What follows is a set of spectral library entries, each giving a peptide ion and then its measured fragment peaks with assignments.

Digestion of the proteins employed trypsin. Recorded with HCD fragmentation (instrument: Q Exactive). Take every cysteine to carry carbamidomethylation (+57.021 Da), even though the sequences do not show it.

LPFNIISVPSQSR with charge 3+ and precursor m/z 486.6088
101.071	9	Imm-Q
102.055	23	?
110.071	8	?
115.087	8	?
118.086	20	?
120.081	42	Imm-F
129.102	18	?
130.086	9	?
133.061	9	?
136.076	10	?
143.118	70	?
147.112	13	?
157.133	16	?
159.112	10	?
171.113	31	?
173.092	13	?
173.128	16	?
175.119	29	y1
185.128	15	?
185.165	28	?
187.071	7	?
187.144	55	?
189.123	28	?
201.087	10	?
201.123	14	?
204.134	8	?
213.159	17	?
215.139	13	?
228.134	11	?
229.099	8	?
244.129	10	?
244.165	14	?
270.180	9	?
287.650	58	y5 2+
300.155	7	?
339.694	8	?
359.170	14	int. PFN
377.182	9	?
384.224	9	?
390.209	8	y3
472.255	23	b4
474.238	10	?
475.230	7	?
477.240	30	y4
513.304	9	?
533.287	9	?
535.285	12	?
556.277	10	y5-H2O
557.346	10	a5
566.332	7	?
574.293	100	y5
584.340	9	?
585.339	30	b5
621.328	19	?
632.365	8	?
654.360	10	?
665.397	8	?
681.398	9	b6-NH3
683.408	12	?
760.395	13	y7
767.442	23	b7-H2O
788.392	7	?
801.484	9	?
803.500	8	?
Match confidence: almost certain, 99%

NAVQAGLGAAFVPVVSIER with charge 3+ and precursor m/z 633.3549
136.076	17	?
147.113	5	?
157.134	4	?
158.092	5	a2
159.112	4	?
169.133	11	?
175.119	20	y1
185.128	6	?
186.087	5	b2
193.097	15	?
197.128	9	?
201.087	5	?
201.124	4	?
235.144	13	?
244.092	8	?
258.144	4	?
285.155	7	b3
290.146	7	?
292.165	12	?
320.160	7	?
322.139	5	?
357.178	4	?
389.189	4	?
389.234	4	?
391.711	5	?
400.237	24	y7 2+
407.188	4	?
418.203	10	?
434.234	5	?
435.223	4	?
504.275	7	y4
531.288	29	?
552.241	8	?
573.365	4	?
603.346	18	y5
624.260	4	?
630.355	14	?
641.292	30	?
646.294	4	?
654.357	4	b7
702.412	10	y6
711.375	5	b8
717.388	27	?
737.354	6	?
754.375	19	?
782.416	12	b9
788.425	13	?
799.466	100	y7
817.442	4	?
817.856	5	?
818.415	5	?
819.436	5	?
836.427	6	b10-NH3
853.452	18	b10
867.466	5	?
898.533	6	y8
903.448	8	?
918.478	5	?
919.482	6	?
960.473	24	?
1000.518	6	b11
1013.511	4	?
1031.509	15	?
1045.605	6	y9
Match confidence: almost certain, 99%

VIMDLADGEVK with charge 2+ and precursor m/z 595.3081
84.045	9	Imm-E-H2O
84.081	8	Imm-K-NH3
86.097	100	Imm-L/I
96.816	5	?
101.071	7	?
102.055	8	Imm-E
104.053	16	Imm-M
120.081	11	?
129.102	14	y1-H2O
130.086	6	y1-NH3
136.076	14	?
143.118	26	?
147.113	10	y1
157.133	6	int. LA-CO
159.077	6	int. AD-CO
166.086	6	?
171.112	17	?
175.119	18	?
183.149	5	?
185.129	7	int. LA
185.165	66	a2
187.071	5	int. AD
197.128	6	?
200.138	6	?
201.123	11	?
213.159	30	b2
215.139	12	?
217.136	10	int. IM-CO
243.132	4	?
245.132	5	int. IM
272.124	7	?
298.136	6	?
300.155	4	int. DLA
360.159	13	int. IMD
384.253	20	?
393.223	4	?
432.246	8	y4
460.249	10	?
518.258	6	?
547.277	6	y5
555.290	5	?
556.288	15	?
560.319	5	?
561.743	6	?
618.308	11	y6
630.359	8	?
631.351	7	?
671.366	7	?
686.372	11	?
687.323	7	?
704.345	11	?
731.393	11	y7
746.367	7	?
749.402	4	?
752.347	9	?
754.866	6	?
759.399	7	?
806.925	8	?
842.442	8	?
846.422	16	y8
872.484	8	?
929.470	4	?
977.459	42	y9
1090.529	5	?
Match confidence: almost certain, 99%

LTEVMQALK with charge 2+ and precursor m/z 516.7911
72.081	19	Imm-V
74.061	5	Imm-T
84.045	4	Imm-E-H2O
84.081	5	Imm-K-NH3
86.097	100	Imm-L/I
90.938	3	?
96.819	10	?
101.071	4	Imm-Q
102.055	7	Imm-E
104.053	4	Imm-M
120.081	8	?
125.107	5	?
129.102	9	y1-H2O
130.086	5	y1-NH3
136.076	11	?
142.123	16	?
143.118	10	?
147.113	10	y1
152.107	7	?
159.112	6	?
169.133	9	?
171.113	4	?
173.128	3	?
175.119	10	?
187.144	44	a2
193.096	4	?
197.129	19	b2-H2O
201.123	8	int. EV-CO
203.102	6	int. TE-CO
203.121	5	?
215.139	26	b2
228.134	3	?
229.118	4	int. EV
231.097	7	int. TE
258.144	3	?
260.106	4	int. MQ
260.197	5	y2
265.117	4	?
288.201	5	?
306.159	3	?
326.170	11	b3-H2O
331.143	3	int. MQA
331.234	8	y3
344.181	5	b3
359.174	3	int. VMQ
437.233	3	?
441.282	3	y4-H2O
442.266	3	y4-NH3
459.291	7	y4
507.784	4	prec-H2O 2+
559.252	5	?
590.332	24	y5
627.352	3	?
643.388	4	?
659.857	5	?
689.400	29	y6
698.391	4	?
742.454	3	?
800.429	7	y7-H2O
803.438	2	?
818.442	48	y7
846.448	7	?
919.491	22	y8
929.471	5	?
Match confidence: almost certain, 99%

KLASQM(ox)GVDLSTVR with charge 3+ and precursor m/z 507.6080
120.081	55	?
129.102	42	?
136.076	18	?
143.118	16	?
147.113	19	?
155.118	12	?
157.097	21	?
171.149	16	?
175.119	28	y1
181.097	23	?
183.113	14	?
185.092	29	?
187.144	17	?
199.180	16	?
200.139	100	?
201.123	16	?
204.134	24	?
209.092	26	?
215.139	22	?
227.176	11	?
228.134	38	?
235.107	44	?
243.134	21	?
263.102	12	?
332.156	11	?
337.150	46	?
341.184	11	?
417.245	14	?
426.548	11	?
462.268	35	y4
469.240	35	?
498.779	26	?
516.312	13	?
518.774	27	?
528.316	11	b5
544.325	22	?
568.235	13	?
573.262	14	?
574.316	16	?
575.352	20	y5
580.320	11	?
584.299	27	?
617.268	17	?
629.403	12	?
639.812	32	?
663.355	14	?
673.365	48	?
675.352	13	b6
681.367	67	?
685.295	13	?
690.376	80	y6
709.362	19	?
732.366	18	b7
733.363	34	?
734.375	14	?
744.418	12	?
754.400	13	?
772.455	18	?
783.393	11	?
786.445	97	?
828.429	14	?
829.456	11	?
838.407	25	?
937.471	15	?
Match confidence: almost certain, 99%